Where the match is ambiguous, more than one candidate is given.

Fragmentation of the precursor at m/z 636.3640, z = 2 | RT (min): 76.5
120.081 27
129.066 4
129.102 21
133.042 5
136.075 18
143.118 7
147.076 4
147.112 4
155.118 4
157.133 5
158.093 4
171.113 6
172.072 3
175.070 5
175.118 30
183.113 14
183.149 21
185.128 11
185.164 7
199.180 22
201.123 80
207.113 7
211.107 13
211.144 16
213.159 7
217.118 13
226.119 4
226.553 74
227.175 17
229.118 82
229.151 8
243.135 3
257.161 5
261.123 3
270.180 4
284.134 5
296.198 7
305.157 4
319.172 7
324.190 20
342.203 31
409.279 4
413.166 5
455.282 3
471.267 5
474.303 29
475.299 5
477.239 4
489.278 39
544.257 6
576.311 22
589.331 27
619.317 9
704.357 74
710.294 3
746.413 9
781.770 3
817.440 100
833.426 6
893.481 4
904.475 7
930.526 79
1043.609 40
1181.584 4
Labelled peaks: y1 = 175.118, y4 = 474.303, y5 = 589.331, y6 = 704.357, y7 = 817.440, y8 = 930.526, y9 = 1043.609, b2 = 229.118, b3 = 342.203, b4 = 455.282, y1-NH3 = 158.093, y2-NH3 = 257.161, b2-H2O = 211.107, b3-H2O = 324.190, a2 = 201.123, internal-VI-CO = 185.164, internal-IL-CO = 199.180, internal-VI = 213.159, internal-IL = 227.175
Top hit: EVILIDDSIVR (confidence 99%)
PTMs: none
Intensity explained: 60%
Cleavages seen: 7 of 10
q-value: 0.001
Source protein: Amidophosphoribosyltransferase (purF, A0ABX5QTJ0)
Protein positions: 331-341
Protein's organism: Fervidobacterium changbaicum
Stretches of unproven order: E1-V2, S8-V10

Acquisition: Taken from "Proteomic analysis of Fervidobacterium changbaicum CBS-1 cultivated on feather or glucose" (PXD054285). The origin of the sample is Fervidobacterium changbaicum. Experimental condition: strain: CBS-1; genome: CP026721. Digestion enzyme: trypsin. Recorded on Orbitrap Exploris 480.